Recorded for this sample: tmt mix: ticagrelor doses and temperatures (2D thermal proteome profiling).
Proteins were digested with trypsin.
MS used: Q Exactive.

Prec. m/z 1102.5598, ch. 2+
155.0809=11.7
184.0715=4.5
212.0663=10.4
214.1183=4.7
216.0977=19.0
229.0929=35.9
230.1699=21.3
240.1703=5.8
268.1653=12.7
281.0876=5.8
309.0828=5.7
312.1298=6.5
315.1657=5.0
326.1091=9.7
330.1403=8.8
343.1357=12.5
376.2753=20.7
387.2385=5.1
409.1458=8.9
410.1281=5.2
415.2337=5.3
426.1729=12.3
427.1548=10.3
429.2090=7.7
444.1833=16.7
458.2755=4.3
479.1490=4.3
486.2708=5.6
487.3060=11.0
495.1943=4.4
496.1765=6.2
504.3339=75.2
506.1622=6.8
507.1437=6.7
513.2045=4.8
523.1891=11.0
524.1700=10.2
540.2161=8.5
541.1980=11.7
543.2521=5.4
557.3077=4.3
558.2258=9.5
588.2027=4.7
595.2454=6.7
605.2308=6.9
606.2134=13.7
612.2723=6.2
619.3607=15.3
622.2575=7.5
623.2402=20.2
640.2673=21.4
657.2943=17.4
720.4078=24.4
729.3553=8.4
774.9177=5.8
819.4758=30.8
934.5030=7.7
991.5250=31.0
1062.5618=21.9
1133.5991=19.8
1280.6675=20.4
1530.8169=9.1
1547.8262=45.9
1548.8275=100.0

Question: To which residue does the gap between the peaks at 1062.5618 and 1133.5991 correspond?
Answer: Between the peaks lies a gap of 71.0373, matching alanine (A), for which the residue mass is 71.0371.

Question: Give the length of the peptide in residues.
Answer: 19 residues.

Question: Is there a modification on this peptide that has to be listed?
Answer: Yes, it bears a TMT 6/10/11-plex tag on K19.

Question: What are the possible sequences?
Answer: NNNTNVPGIFAAGDVTDQK[TMT6plex] 99%

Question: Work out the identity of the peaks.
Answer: 155.0809: internal PG | 212.0663: b2-NH3 | 214.1183: internal NV | 216.0977: internal NT | 229.0929: b2 | 230.1699: whole tag | 268.1653: internal PGI | 312.1298: internal NNT-H2O | 315.1657: internal TNV | 326.1091: b3-NH3 | 330.1403: internal NNT | 343.1357: b3 | 376.2753: y1 | 415.2337: internal PGIF | 426.1729: b4-H2O | 427.1548: b4-NH3 | 429.2090: internal NTNV | 444.1833: b4 | 486.2708: internal PGIFA | 487.3060: y2-NH3 | 504.3339: y2 | 540.2161: b5-H2O | 541.1980: b5-NH3 | 557.3077: internal PGIFAA | 558.2258: b5 | 619.3607: y3 | 640.2673: b6-NH3 | 657.2943: b6 | 720.4078: y4 | 819.4758: y5 | 934.5030: y6 | 991.5250: y7 | 1062.5618: y8 | 1133.5991: y9 | 1280.6675: y10 | 1547.8262: y13

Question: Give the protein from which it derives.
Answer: Alkyl hydroperoxide reductase subunit F (ahpF, P66012), residues 464 to 482.

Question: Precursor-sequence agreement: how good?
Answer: A theoretical m/z of 1102.5609 puts the error at -1.0 ppm.

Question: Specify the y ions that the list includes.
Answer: y1, y2, y3, y4, y5, y6, y7, y8, y9, y10 and y13.